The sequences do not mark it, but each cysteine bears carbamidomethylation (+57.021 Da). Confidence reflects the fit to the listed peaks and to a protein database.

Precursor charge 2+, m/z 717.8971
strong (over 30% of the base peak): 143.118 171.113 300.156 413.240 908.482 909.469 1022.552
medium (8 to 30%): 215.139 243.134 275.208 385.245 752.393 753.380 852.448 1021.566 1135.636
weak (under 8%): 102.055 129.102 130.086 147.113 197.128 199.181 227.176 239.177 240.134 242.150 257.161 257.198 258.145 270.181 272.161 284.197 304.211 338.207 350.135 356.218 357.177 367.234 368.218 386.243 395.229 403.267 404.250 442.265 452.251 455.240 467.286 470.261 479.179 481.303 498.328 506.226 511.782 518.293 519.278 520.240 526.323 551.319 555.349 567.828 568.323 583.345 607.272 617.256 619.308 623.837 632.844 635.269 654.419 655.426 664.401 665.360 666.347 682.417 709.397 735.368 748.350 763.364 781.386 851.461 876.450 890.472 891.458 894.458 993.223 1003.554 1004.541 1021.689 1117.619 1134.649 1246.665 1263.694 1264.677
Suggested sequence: GLEIIGVSFDQ(deam)KK
Chance of being right: 98%
Modified residues: deamidation on Q11
Intensity explained: 79%
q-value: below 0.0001
Neutral mass: 1433.780 Da
Peak labels: 909.469 -> y8, 300.156 -> b3, 1022.552 -> y9, 171.113 -> b2, 413.240 -> b4, 143.118 -> a2, 753.380 -> y6, 1135.636 -> y10, 385.245 -> a4, 852.448 -> y7, 243.134 -> int LE, 275.208 -> y2, 215.139 -> int LE-28, 1264.677 -> y11, 404.250 -> y3, 666.347 -> y5, 129.102 -> y1-18, 395.229 -> b4-18, 891.458 -> y8-18, 511.782 -> y9(2+), 199.181 -> int II-28, 498.328 -> a5, 519.278 -> y4, 568.323 -> y10(2+), 147.113 -> y1, 102.055 -> immonium E, 632.844 -> y11(2+), 526.323 -> b5, 350.135 -> int SFD, 1004.541 -> y9-18, 284.197 -> int IIG, 479.179 -> int SFDQ(deam), 583.345 -> b6, 356.218 -> int LEI, 623.837 -> y11-18(2+), 272.161 -> a3, 455.240 -> y8(2+), 227.176 -> int II, 735.368 -> y6-18, 338.207 -> int LEI-18, 555.349 -> a6, 1117.619 -> y10-18, 1246.665 -> y11-18, 664.401 -> b7-18, 520.240 -> int FDQ(deam)K, 258.145 -> int Q(deam)K, 682.417 -> b7, 130.086 -> y1-17, 270.181 -> int IGV, 257.198 -> y2-18, 654.419 -> a7

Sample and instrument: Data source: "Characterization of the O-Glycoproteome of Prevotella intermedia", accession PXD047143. Source species: Prevotella intermedia ATCC 25611 = DSM 20706. Conditions of this sample: strain: ATCC 25611. Peptides were produced with trypsin as the protease. Tandem mass spectra were obtained on Orbitrap Fusion Lumos.